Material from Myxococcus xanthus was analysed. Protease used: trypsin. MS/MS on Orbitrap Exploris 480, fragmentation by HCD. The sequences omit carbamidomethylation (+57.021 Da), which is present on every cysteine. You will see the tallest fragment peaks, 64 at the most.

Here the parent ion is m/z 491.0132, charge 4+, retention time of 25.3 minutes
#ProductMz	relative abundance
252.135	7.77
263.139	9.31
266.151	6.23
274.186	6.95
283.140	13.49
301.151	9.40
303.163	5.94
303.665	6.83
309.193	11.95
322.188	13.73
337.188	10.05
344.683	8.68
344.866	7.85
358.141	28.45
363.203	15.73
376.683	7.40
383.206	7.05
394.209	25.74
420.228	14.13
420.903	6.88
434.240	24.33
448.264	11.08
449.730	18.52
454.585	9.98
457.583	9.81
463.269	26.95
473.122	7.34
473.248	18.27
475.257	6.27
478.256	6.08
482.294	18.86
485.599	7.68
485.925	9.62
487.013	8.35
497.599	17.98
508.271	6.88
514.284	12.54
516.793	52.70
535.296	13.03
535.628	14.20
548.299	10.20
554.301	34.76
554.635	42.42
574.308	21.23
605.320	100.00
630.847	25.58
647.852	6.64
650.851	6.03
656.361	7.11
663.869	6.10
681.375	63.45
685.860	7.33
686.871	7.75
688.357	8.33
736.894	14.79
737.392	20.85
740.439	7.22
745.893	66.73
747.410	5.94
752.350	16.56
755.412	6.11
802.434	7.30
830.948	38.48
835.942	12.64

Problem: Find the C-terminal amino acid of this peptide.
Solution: Residue: arginine (R).

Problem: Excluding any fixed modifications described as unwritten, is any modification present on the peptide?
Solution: Modifications to report: none.

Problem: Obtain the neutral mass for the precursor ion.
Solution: The calculation (m/z − 1.00728) × 4 returns 1960.024 Da.

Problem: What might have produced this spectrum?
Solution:
#1 NSVGLETLDHLTHNVRR, 0.99

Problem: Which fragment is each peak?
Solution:
- b3-H2O, 283.14
- b3, 301.15
- y8+++, 344.87
- y9+++, 383.21
- y10+++, 420.90
- y7++, 448.26
- y11+++, 454.59
- b13+++, 473.25
- y12+++, 497.60
- y8++, 516.79
- y13+++, 535.30
- y13+++ M+1, 535.63
- y14+++, 554.30
- y14+++ M+1, 554.64
- y9++, 574.31
- y10++, 630.85
- y11++, 681.38
- y12-H2O++, 736.89
- y12-NH3++, 737.39
- y12++, 745.89
- y13++, 802.43
- y14++, 830.95

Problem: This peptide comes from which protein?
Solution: 4-hydroxyphenylpyruvate dioxygenase (hppD, A0A7Y4IEA7), residues 154 to 170; the same sequence is also encoded elsewhere (other genes: 1).

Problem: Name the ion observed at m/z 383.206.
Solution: For m/z 383.206, the assignment is y9+++: the last 9 residues (DHLTHNVRR), charge 3+.